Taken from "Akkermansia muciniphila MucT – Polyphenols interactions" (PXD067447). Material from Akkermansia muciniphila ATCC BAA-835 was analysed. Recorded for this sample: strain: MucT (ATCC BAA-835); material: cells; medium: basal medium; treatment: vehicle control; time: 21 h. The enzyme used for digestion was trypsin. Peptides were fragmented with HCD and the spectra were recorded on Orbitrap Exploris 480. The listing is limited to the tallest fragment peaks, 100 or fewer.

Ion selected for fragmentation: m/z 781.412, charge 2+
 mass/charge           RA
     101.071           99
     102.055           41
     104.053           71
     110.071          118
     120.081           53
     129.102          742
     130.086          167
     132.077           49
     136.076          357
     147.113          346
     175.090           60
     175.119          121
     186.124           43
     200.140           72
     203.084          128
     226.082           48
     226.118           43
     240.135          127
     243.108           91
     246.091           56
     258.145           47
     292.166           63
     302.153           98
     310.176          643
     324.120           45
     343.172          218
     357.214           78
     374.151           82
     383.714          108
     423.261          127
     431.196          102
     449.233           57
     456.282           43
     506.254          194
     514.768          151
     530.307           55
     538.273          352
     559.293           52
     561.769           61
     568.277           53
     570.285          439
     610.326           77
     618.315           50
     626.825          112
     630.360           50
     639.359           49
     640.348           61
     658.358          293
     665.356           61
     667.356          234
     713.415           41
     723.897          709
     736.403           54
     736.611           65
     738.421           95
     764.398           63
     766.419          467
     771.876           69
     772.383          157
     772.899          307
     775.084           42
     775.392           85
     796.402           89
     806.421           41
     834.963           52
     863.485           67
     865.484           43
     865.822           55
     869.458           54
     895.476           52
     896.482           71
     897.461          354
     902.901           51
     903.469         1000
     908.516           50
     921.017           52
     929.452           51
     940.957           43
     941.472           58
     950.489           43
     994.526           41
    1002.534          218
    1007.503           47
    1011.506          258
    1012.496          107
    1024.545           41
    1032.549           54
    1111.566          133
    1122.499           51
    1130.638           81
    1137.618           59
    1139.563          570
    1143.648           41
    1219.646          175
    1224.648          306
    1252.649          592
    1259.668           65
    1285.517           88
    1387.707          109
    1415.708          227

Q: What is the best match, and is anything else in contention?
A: DARPQVVMNQLYK
Confidence: 99%

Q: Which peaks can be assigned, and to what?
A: 147.11 [y1] | 310.18 [y2] | 423.26 [y3] | 665.36 [y5] | 796.40 [y6] | 895.48 [y7] | 994.53 [y8] | 1219.65 [y10] | 610.33 [y10^2] | 723.90 [y12^2] | 343.17 [b3] | 568.28 [b5] | 667.36 [b6] | 766.42 [b7] | 383.71 [b7^2] | 897.46 [b8] | 449.23 [b8^2] | 1011.51 [b9] | 506.25 [b9^2] | 1139.56 [b10] | 570.29 [b10^2] | 1252.65 [b11] | 626.83 [b11^2] | 1415.71 [b12] | 129.10 [y1-H2O] | 130.09 [y1-NH3] | 292.17 [y2-H2O] | 561.77 [b10-NH3^2] | 618.32 [b11-NH3^2] | 639.36 [a6] | 738.42 [a7] | 1111.57 [a10] | 1224.65 [a11] | 1387.71 [a12] | 772.90 [prec-NH3^2] | 226.12 [int(PQ)] | 243.11 [int(NQ)] | 246.09 [int(MN)] | 374.15 [int(MNQ)] | 101.07 [immonium Q] | 104.05 [immonium M] | 136.08 [immonium Y]

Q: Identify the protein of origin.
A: DNA topoisomerase (ATP-hydrolyzing) (Amuc_1286, B2URM6), residues 306 to 318.

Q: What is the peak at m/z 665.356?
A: The signal at m/z 665.356 corresponds to y5, namely the last 5 residues (NQLYK), charge 1+.

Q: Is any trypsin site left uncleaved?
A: The peptide contains none.